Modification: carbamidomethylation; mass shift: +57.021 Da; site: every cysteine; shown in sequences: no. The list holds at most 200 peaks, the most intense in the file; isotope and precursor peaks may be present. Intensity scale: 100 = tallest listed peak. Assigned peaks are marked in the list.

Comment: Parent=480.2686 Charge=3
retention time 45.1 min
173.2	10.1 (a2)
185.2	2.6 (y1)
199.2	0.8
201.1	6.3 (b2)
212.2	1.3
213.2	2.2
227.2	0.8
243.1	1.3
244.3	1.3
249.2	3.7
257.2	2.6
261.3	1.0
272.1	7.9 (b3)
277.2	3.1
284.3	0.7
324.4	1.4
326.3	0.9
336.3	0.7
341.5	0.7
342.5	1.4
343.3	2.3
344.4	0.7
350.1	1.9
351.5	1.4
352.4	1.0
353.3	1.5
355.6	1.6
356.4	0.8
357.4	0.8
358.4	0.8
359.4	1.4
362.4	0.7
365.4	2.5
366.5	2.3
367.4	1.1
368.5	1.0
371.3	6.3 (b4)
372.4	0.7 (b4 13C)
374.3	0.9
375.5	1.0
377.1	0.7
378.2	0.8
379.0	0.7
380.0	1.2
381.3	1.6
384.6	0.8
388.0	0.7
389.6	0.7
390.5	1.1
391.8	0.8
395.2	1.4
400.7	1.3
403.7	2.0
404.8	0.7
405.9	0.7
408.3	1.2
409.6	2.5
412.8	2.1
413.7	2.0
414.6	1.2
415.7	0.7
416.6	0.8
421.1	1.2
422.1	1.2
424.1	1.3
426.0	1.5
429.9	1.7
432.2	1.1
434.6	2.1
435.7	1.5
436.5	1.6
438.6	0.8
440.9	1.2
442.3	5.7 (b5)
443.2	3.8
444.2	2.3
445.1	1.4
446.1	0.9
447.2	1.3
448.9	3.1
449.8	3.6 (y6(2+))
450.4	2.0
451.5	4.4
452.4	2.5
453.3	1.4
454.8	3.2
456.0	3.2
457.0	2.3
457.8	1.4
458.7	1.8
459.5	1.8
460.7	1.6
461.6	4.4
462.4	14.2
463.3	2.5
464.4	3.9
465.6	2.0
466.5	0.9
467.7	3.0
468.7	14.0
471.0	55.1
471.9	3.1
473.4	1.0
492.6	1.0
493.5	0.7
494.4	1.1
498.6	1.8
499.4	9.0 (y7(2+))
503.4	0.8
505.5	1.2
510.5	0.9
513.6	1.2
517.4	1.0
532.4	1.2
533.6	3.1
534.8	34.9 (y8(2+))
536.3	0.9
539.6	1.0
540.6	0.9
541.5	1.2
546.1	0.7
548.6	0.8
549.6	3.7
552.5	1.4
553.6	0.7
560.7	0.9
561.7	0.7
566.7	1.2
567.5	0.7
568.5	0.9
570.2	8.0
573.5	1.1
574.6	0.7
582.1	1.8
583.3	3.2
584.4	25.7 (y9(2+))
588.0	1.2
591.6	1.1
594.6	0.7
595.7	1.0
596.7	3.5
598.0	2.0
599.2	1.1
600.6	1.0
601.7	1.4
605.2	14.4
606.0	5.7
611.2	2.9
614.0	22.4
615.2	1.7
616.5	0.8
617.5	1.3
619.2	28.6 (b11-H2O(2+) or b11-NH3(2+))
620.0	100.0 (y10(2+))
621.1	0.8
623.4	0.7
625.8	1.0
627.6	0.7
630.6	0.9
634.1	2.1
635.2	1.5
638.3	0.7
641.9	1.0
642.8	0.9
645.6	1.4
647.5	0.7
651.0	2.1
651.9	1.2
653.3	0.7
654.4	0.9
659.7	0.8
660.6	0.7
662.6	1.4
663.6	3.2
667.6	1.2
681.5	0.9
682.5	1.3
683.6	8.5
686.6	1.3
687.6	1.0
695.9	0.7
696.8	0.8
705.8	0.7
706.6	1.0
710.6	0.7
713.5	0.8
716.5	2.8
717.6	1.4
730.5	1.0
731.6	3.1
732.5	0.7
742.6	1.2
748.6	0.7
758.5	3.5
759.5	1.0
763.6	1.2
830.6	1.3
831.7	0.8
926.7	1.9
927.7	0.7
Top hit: SLAVAVYNHYK[+8.0142]R[+10.0083] (high, 99%)
Modifications: a heavy SILAC label on K11 and a heavy SILAC label on R12
Elemental formula: C53[13C]12H101N13[15N]6O17
Calculated monoisotopic mass: 1437.7848 Da
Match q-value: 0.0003
Protein match: ATP-dependent Clp protease ATP-binding subunit ClpX (clpX, A6QHK8)
Protein positions: 84-95
Taxon: Staphylococcus aureus
Precursor neutral mass: 1437.784 Da
Order not fixed by the main ion series: S1-L2, Y7-K11

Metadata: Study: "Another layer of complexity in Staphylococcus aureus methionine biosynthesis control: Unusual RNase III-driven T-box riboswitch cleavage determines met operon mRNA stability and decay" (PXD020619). In terms of species, the sample is from Staphylococcus aureus subsp. aureus str. Newman. Proteins were proteolysed with trypsin. Fragmentation | CID. Fragment m/z values are accurate only to about 0.5.